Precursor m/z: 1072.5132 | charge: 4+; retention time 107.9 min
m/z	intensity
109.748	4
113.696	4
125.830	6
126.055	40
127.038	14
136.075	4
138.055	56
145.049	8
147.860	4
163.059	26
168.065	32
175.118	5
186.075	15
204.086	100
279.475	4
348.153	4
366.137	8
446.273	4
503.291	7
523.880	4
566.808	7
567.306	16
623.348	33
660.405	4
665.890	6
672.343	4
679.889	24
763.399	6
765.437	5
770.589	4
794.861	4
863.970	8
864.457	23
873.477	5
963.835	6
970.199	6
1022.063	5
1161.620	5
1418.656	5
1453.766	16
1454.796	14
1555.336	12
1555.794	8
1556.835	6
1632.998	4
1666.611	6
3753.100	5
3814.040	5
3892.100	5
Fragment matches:
mz,ion
175.118,y_1 +R
446.273,y_4 +TGL
660.405,y_6 +TL
763.399,y_7 +C
864.457,y_8 +T
566.808,b_10(2+)
623.348,b_11(2+) +L
679.889,b_12(2+) +L
1022.063,b_19(2+)
863.970,b_16-H2O(2+)
138.055,HexNAc fragment oxonium
168.065,HexNAc-2H2O oxonium
186.075,HexNAc-H2O oxonium
204.086,HexNAc oxonium
366.137,HexHexNAc oxonium
1453.766,Y0(2+)
1555.336,Y1(2+)
567.306,b_10(2+) isotope
Putative peptide: LSLHRPALEDLLLGSEAN[Glycan:HexNAc2Hex6]LTCTLTGLR with an M+2 precursor - good, 90%
Mods: an N-glycan of composition HexNAc2Hex6 on N18
Elemental formula: C178H302N38O80S
Share of listed intensity explained: 62%
Neutral mass: 4286.024 Da (M+2 peak)
Order taken from the database: L1-D10, L13-L19, T22-L23, T24-L26

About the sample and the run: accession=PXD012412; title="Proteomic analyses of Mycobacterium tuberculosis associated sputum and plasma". Species in the dataset: Mycobacterium tuberculosis and Homo sapiens. The sample: extract: FASP tryptic digest. Proteins were digested with trypsin. Note that the data were acquired on Q Exactive with HCD fragmentation.